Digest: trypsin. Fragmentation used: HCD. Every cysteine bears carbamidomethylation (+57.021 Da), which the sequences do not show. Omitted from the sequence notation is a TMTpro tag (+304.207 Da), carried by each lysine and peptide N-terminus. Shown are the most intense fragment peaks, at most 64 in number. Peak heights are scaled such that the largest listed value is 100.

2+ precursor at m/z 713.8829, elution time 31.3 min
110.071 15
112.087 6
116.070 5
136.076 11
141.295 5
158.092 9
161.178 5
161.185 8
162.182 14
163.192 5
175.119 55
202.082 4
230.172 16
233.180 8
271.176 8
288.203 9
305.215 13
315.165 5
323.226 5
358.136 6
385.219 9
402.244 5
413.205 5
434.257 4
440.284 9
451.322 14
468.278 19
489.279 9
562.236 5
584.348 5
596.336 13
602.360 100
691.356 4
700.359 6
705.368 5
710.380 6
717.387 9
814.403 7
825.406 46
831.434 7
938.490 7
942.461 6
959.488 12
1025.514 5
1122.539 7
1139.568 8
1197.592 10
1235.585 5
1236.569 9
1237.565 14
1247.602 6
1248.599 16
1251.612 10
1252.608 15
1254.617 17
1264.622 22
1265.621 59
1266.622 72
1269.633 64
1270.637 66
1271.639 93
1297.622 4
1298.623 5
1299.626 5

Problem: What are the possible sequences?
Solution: YQNDLSNLR
How sure: 0.99
Could also be: n/a

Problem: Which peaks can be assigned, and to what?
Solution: y1+ at 175.119, y2+ at 288.203, y3+ at 402.244, y4+ at 489.279, y5+ at 602.360, y6+ at 717.387, y7+ at 831.434, y8+ at 959.488, b1+ at 468.278, b2+ at 596.336, b3+ at 710.380, b4+ at 825.406, b5+ at 938.490, b6+ at 1025.514, b7+ at 1139.568, y1-NH3+ at 158.092, y2-NH3+ at 271.176, y3-NH3+ at 385.219, y5-H2O+ at 584.348, y6-NH3+ at 700.359, y7-NH3+ at 814.403, y8-NH3+ at 942.461, b7-NH3+ at 1122.539, a1+ at 440.284, p-NH3++ at 705.368, int(LSN) at 315.165, int(QND) at 358.136, R-NH3 immonium at 112.087, Y immonium at 136.076, cleaved tag at 305.215

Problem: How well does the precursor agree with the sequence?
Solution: The deviation from the calculated m/z of 713.8841 is -1.7 ppm.

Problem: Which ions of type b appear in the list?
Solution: b1, b2, b3, b4, b5, b6 and b7.